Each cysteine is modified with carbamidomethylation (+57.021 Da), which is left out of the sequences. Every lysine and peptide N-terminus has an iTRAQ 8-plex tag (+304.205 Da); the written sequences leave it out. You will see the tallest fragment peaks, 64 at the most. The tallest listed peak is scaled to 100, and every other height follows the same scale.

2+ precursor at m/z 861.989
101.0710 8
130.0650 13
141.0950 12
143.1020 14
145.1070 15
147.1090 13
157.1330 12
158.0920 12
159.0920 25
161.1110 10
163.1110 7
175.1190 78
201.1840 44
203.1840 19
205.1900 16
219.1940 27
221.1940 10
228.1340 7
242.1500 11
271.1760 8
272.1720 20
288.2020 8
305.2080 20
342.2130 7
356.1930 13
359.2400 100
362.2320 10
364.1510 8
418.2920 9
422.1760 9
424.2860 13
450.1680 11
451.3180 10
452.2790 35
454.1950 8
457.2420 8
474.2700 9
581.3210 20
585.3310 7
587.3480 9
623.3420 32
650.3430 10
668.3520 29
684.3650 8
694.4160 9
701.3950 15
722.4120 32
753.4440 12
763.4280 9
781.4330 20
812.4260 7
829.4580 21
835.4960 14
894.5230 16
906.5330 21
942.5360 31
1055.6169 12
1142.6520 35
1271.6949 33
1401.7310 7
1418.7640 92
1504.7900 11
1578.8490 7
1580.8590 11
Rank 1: FESILQNLDAIR
Conf.: almost certain
Chemical formula: C70[13C]7H127N20[15N]O23 | Monoisotopic mass: 1721.9619 Da | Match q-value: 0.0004 | Stretches of unproven order: none
Peaks accounted for:
ion	m/z
imm. Q	101.0710
y_1-NH3	158.0920
y_1	175.1190
internal NL	228.1340
internal LQ	242.1500
y_2-NH3	271.1760
y_2	288.2020
y_3-NH3	342.2130
internal LQN	356.1930
y_3	359.2400
a_1	424.2860
b_1	452.2790
y_4-NH3	457.2420
y_4	474.2700
b_2	581.3210
y_5	587.3480
b_3-H2O	650.3430
b_3	668.3520
y_6-NH3	684.3650
y_6	701.3950
a_4	753.4440
b_4-H2O	763.4280
b_4	781.4330
y_7-NH3	812.4260
y_7	829.4580
b_5	894.5230
y_8	942.5360
y_9	1055.6169
y_10	1142.6520
y_11	1271.6949
b_10-NH3	1418.7640

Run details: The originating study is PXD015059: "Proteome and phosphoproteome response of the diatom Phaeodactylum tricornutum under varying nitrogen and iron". The sample material stems from Phaeodactylum tricornutum. Sample details: material: cells. Enzyme used for proteolysis: trypsin. Measurements were performed with LTQ Orbitrap Velos as the instrument.